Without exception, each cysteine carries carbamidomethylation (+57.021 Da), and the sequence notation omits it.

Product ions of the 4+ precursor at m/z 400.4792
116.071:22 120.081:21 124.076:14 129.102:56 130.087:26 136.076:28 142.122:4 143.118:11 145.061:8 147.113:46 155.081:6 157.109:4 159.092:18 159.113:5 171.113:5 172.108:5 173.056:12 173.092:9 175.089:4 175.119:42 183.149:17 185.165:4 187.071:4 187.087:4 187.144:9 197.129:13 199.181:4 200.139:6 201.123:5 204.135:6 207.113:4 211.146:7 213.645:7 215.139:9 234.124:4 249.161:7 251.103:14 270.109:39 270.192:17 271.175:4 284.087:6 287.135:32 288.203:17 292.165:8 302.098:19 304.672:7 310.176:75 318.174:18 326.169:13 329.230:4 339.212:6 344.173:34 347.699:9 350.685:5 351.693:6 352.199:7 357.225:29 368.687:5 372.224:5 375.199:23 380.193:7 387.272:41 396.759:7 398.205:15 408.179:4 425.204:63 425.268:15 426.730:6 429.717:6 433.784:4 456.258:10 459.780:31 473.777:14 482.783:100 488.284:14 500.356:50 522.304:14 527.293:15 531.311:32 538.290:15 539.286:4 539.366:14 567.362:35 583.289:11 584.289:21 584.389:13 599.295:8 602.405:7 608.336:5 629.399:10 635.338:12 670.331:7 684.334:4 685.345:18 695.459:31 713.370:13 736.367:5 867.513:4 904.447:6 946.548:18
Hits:
1. RLSPIKPGDPIDYK, firm
PTMs: none | Elemental formula: C73H119N19O21 | Precursor mass error: +3.1 ppm | Share of listed intensity explained: 49% | Cleavages seen: 11 of 13 | Neutral mass: 1597.888 Da | Residues the ladder does not order: R1-L2, P4-I5
Peaks accounted for:
- b9++, 482.78
- y2, 310.18
- y3, 425.20
- y1-H2O, 129.10
- y1, 147.11
- internal PGD, 270.11
- b5, 567.36
- b10++, 531.31
- b6, 695.46
- b3, 357.23
- Y immonium, 136.08
- y1-NH3, 130.09
- y5++, 318.17
- b9-H2O, 946.55
- b2, 270.19
- b8++, 425.27
- y4, 538.29
- internal KPGD, 398.21
- b9-H2O++, 473.78
- b10-H2O++, 522.30
- a5, 539.37
- internal DPI, 326.17
- y5, 635.34
- y2-H2O, 292.17
- b7++, 396.76
- y8, 904.45
- b3-H2O, 339.21
- internal PIKPGD, 608.34
- y3-NH3, 408.18
- a3, 329.23

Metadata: The sample: organism: Synechococcus; treatment: cyanophage infection. The proteins were cleaved with trypsin. The spectra come from Q Exactive, and fragmentation was by HCD.